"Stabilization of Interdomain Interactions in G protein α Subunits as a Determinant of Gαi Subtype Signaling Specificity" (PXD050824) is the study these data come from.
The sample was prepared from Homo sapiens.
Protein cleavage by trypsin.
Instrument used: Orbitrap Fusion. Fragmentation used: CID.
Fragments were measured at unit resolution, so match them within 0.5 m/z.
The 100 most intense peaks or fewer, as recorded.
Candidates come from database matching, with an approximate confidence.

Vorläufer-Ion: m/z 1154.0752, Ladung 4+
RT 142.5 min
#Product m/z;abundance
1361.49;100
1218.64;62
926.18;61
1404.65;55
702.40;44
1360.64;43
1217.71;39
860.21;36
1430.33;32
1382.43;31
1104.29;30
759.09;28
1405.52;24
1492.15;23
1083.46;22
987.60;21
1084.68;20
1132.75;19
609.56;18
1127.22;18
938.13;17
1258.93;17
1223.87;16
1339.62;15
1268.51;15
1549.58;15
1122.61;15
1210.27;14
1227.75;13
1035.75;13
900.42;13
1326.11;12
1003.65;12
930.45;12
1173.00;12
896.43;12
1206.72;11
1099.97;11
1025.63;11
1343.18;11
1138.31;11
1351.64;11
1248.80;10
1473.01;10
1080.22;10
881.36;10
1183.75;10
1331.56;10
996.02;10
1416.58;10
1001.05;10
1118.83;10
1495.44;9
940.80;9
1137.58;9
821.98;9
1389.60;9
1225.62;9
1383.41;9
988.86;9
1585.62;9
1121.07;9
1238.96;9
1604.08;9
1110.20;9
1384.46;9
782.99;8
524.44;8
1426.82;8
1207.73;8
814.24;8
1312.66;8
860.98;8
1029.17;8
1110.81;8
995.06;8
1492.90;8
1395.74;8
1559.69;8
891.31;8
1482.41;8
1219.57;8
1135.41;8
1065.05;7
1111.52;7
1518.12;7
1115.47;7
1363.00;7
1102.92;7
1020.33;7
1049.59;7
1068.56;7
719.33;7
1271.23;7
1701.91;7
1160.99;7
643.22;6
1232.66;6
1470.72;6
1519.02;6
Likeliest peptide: no reliable match
Measured neutral mass: 4612.272 Da